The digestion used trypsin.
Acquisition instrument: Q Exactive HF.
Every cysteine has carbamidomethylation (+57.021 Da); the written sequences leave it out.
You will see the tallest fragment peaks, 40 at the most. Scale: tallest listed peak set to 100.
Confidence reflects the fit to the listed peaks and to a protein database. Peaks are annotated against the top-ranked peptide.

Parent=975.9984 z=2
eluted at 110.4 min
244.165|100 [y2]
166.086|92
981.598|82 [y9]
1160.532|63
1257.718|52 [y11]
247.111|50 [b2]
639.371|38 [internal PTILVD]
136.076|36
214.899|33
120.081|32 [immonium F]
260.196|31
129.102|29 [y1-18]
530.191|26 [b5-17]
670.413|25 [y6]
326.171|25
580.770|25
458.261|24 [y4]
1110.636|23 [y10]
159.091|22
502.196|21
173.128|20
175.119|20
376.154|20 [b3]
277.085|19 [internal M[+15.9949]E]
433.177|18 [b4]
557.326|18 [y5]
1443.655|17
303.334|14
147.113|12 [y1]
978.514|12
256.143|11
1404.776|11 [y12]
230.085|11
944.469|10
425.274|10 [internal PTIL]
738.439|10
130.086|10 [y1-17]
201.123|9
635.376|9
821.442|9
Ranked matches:
#1 VM[+15.9949]EGNFFEPTILVDVPK	99%
Calculated mass: 1949.9809 Da
Precursor mass error: +0.7 ppm
Share of listed intensity explained: 54%
Bond coverage: 12 of 16
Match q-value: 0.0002
Measured neutral mass: 1949.982 Da
Order taken from the database: V1-M2, P9-I11, D14-V15